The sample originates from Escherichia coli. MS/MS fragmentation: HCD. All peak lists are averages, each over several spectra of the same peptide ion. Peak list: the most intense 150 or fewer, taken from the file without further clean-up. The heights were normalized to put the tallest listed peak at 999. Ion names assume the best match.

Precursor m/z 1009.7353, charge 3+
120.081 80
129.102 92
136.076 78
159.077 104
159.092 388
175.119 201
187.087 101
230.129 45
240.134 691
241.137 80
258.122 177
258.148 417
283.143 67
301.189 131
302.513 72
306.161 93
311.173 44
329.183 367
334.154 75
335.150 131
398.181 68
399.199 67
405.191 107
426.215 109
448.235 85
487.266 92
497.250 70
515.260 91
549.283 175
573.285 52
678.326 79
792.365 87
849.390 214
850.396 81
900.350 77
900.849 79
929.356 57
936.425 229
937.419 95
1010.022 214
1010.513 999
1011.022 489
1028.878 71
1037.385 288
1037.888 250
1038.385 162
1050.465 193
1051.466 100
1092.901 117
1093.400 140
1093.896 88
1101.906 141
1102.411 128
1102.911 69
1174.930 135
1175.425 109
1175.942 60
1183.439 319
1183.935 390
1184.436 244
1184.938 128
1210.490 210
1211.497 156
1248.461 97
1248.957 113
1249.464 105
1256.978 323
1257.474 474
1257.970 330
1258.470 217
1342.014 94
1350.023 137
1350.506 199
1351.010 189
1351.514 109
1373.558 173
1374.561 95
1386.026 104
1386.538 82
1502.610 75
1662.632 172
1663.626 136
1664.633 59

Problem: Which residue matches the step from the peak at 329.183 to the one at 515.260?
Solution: The gap is 186.077, which matches tryptophan (W), residue mass 186.079.

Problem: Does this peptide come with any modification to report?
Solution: Yes, as follows: carbamidomethylation on C10, carbamidomethylation on C13, carbamidomethylation on C16 and carbamidomethylation on C24.

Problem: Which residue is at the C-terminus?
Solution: Arginine [R].

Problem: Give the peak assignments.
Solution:
b3-H2O+: 240.134
y20++ 13C: 1257.474
b3+: 258.148
y19++ 13C: 1183.935
imm(W): 159.092
b4+: 329.183
y20++ 13C2: 1257.970
y20++: 1256.978
y19++: 1183.439
y17++: 1037.385
y17++ 13C: 1037.888
y19++ 13C2: 1184.436
y8+: 936.425
y20++ 13C3: 1258.470
y7+: 849.390
y10+: 1210.490
y1+: 175.119
y21++ 13C: 1350.506
y9+: 1050.465
y21++ 13C2: 1351.010
internal AW: 258.122
y4+: 549.283
y11+: 1373.558
y13+: 1662.632
y17++ 13C2: 1038.385
y10+ 13C: 1211.497
y18++: 1101.906
y18-H2O++ 13C: 1093.400
y21++: 1350.023
y13+ 13C: 1663.626
y19-NH3++: 1174.930
y2+: 335.150
a4+: 301.189
y18++ 13C: 1102.411
y19++ 13C3: 1184.938
y18-H2O++: 1092.901
y20-NH3++ 13C: 1248.957
y21++ 13C3: 1351.514
y19-NH3++ 13C: 1175.425
internal AWF: 405.191
y20-NH3++ 13C2: 1249.464
b2+: 159.077
y9+ 13C: 1051.466
y20-NH3++: 1248.461
y11+ 13C: 1374.561
y8+ 13C: 937.419
internal WF-CO: 306.161
a5+: 487.266
b5+: 515.260
y18-H2O++ 13C2: 1093.896
y6+: 792.365
y3+: 448.235
y7+ 13C: 850.396
b3-H2O+ 13C: 241.137
imm(F): 120.081
y14++ 13C: 900.849
y5+: 678.326
imm(Y): 136.076
y14++: 900.350
y12+: 1502.610
internal WF: 334.154
y17-NH3++: 1028.878
b5-H2O+: 497.250
y18++ 13C2: 1102.911
y19-NH3++ 13C2: 1175.942
y13+ 13C2: 1664.633
internal AW-CO: 230.129
b4-H2O+: 311.173

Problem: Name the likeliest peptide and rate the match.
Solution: ASVAWFYEGC(+57.02)GHC(+57.02)EYC(+57.02)NSGNETLC(+57.02)R
How sure: very high
Runners-up: none